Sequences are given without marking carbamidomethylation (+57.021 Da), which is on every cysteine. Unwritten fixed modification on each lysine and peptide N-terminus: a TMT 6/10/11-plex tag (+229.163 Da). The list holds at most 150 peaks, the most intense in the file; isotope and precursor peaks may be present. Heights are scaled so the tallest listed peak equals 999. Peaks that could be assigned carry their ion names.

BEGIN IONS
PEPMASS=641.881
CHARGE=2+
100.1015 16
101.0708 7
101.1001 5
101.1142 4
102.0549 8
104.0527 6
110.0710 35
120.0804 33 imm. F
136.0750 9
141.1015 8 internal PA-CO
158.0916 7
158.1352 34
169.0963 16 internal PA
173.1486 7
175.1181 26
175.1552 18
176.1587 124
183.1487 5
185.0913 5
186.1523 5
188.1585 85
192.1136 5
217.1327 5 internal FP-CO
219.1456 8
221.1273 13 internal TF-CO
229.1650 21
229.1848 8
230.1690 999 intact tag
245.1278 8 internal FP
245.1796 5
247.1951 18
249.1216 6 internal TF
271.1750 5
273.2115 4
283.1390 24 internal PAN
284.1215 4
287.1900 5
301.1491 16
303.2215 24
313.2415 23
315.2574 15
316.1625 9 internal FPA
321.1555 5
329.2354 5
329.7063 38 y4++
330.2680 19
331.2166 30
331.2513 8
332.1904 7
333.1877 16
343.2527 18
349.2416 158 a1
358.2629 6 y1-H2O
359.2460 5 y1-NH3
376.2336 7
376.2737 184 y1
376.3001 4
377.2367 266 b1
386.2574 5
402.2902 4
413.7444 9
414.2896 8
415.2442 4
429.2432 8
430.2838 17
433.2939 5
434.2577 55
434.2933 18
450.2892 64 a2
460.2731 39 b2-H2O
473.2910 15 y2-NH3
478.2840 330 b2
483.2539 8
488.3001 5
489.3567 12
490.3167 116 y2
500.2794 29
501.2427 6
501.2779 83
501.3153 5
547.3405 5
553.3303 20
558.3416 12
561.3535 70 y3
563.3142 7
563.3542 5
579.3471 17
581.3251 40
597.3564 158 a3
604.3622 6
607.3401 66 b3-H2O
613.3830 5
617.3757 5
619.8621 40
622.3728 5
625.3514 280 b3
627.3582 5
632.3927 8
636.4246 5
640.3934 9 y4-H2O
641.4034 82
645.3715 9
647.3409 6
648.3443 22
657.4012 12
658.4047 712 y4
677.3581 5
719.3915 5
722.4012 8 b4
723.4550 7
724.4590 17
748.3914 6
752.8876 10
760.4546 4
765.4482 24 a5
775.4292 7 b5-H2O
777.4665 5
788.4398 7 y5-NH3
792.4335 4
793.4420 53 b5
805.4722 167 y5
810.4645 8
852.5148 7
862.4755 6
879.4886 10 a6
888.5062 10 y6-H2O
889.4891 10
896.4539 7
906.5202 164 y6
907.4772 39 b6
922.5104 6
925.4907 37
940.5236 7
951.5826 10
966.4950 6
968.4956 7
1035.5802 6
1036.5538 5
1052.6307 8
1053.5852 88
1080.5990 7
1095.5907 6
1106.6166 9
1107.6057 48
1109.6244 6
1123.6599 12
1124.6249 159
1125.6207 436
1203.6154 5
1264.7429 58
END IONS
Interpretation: FTFPANK (99%)
Molecular formula: C56[13C]8H97N11[15N]2O14 | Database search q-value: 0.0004 | Measured neutral mass: 1281.747 Da

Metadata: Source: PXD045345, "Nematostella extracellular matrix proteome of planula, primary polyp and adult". Sample organism: Nematostella vectensis. Proteolysis was carried out with trypsin. The instrument in this experiment was Q Exactive.